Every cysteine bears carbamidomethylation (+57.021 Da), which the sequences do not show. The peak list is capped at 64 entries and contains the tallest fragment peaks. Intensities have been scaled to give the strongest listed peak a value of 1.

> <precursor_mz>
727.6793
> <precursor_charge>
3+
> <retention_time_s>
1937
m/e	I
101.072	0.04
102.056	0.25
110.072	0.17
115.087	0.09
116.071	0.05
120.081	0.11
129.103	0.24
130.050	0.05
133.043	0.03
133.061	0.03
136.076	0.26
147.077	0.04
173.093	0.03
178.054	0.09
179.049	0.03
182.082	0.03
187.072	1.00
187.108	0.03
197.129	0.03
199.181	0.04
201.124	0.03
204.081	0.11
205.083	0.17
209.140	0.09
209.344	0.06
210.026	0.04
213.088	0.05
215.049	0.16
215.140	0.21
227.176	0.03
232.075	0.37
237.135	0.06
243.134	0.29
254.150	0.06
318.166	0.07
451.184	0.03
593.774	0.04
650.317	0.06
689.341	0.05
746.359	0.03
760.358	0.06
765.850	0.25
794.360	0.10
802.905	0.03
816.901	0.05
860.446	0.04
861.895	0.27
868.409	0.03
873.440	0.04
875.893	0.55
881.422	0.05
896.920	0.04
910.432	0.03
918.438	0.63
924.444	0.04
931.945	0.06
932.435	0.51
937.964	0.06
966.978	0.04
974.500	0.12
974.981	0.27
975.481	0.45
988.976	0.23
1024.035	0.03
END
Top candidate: ACITSRPGQCGRADGYILEG
Reliability: weak, 45%
Other possibilities: ACLTSRPGQCGRADGYILEG (weak, 45%)
Leucine and isoleucine cannot be told apart here.
Neutral mass: 2180.016 Da
Matched peaks (first sequence):
y2: 205.083
y3: 318.166
y16^2+: 868.409
y18^2+: 975.481
b2: 232.075
b6: 689.341
b14^2+: 765.850
b15^2+: 794.360
b16^2+: 875.893
b17^2+: 932.435
b18^2+: 988.976
y2-H2O: 187.072
y17-NH3^2+: 910.432
a2: 204.081
int(IT-H2O): 197.129
int(IL-CO): 199.181
int(IT): 215.140
int(IL): 227.176
int(LE): 243.134
immonium Q: 101.072
immonium E: 102.056
immonium C(cam): 133.043
immonium Y: 136.076

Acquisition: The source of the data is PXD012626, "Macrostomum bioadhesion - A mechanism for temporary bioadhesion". Origin (species): Macrostomum lignano. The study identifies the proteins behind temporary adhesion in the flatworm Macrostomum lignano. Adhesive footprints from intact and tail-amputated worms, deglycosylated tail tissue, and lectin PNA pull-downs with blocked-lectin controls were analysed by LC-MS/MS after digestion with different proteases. Sample details: strain: DV1; material: tail tissue; extract: deglycosylated. Proteins were subjected to digestion with Lys-N. Mass spectrometer Q Exactive, fragmentation HCD.